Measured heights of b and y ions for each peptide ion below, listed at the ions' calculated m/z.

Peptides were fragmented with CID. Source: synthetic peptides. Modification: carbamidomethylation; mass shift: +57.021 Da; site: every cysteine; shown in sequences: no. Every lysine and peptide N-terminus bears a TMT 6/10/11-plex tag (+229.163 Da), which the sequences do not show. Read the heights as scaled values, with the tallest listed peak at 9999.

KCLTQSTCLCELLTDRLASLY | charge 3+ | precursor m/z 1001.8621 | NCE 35
374.233 [312] "b2++"
430.775 [156] "b3++"
481.299 [469] "b4++"
526.293 [312] "y9++"
545.328 [1406] "b5++"
566.318 [156] "y5"
582.835 [156] "y10++"
587.428 [625] "b1"
588.844 [937] "b6++"
639.368 [1250] "b7++"
647.356 [312] "y11++"
719.383 [2967] "b8++"
722.420 [2967] "y6"
727.371 [312] "y12++"
747.459 [469] "b2"
775.925 [2186] "b9++"
783.913 [625] "y13++"
837.446 [5000] "y7"
855.941 [2967] "b10++"
860.543 [781] "b3"
863.929 [625] "y14++"
914.453 [781] "y15++"
920.462 [9999] "b11++"
938.494 [3592] "y8"
957.969 [937] "y16++"
961.591 [1250] "b4"
977.004 [5311] "b12++"
1033.546 [3436] "b13++"
1051.578 [3280] "y9"
1072.522 [469] "y18++"
1084.070 [625] "b14++"
1089.649 [937] "b5"
1141.583 [2967] "b15++"
1164.662 [2186] "y10"
1176.681 [625] "b6"
1209.079 [469] "y20++"
1219.634 [1406] "b16++"
1276.176 [1093] "b17++"
1277.729 [1250] "b7"
1293.705 [1250] "y11"
1311.695 [4529] "b18++"
1355.211 [3436] "b19++"
1411.753 [937] "b20++"
1437.759 [312] "b8"
1453.736 [1406] "y12"
1550.844 [312] "b9"
1566.820 [469] "y13"
1726.850 [625] "y14"
1827.898 [156] "y15"
1914.930 [156] "y16"

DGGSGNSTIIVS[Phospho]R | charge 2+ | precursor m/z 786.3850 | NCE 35
342.117 [300] "y2"
345.197 [1800] "b1"
384.704 [200] "y6++"
402.219 [200] "b2"
428.220 [300] "y7++"
441.186 [100] "y3"
459.240 [9999] "b3"
485.242 [300] "y8++"
513.753 [300] "y9++"
546.272 [3601] "b4"
554.270 [300] "y4"
557.269 [400] "y10++"
603.294 [200] "b5"
614.290 [300] "y12++"
667.354 [200] "y5"
717.336 [800] "b6"
768.402 [6699] "y6"
804.369 [200] "b7"
855.434 [300] "y7"
905.416 [300] "b8"
969.477 [1000] "y8"
1018.500 [700] "b9"
1026.498 [1300] "y9"
1113.530 [3798] "y10"
1131.584 [400] "b10"
1227.573 [1800] "y12"
1230.653 [400] "b11"
1397.651 [2500] "b12"

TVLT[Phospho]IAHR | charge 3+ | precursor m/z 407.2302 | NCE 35
156.593 [600] "y2++"
175.119 [1200] "y1"
192.111 [1100] "y3++"
248.653 [3701] "y4++"
312.178 [2900] "y2"
331.218 [100] "b1"
339.160 [800] "y5++"
383.215 [9999] "y3"
395.702 [500] "y6++"
430.286 [4599] "b2"
496.299 [1800] "y4"
523.286 [1100] "b7++"
543.370 [4199] "b3"
677.313 [200] "y5"
724.384 [500] "b4"
837.468 [200] "b5"

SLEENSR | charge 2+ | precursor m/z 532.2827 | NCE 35
175.119 [1463] "y1"
262.151 [732] "y2"
317.202 [1708] "b1"
376.194 [9999] "y3"
430.286 [5610] "b2"
505.237 [8290] "y4"
559.329 [7319] "b3"
634.279 [1219] "y5"
688.371 [8778] "b4"
747.363 [732] "y6"
802.414 [3415] "b5"
889.446 [3659] "b6"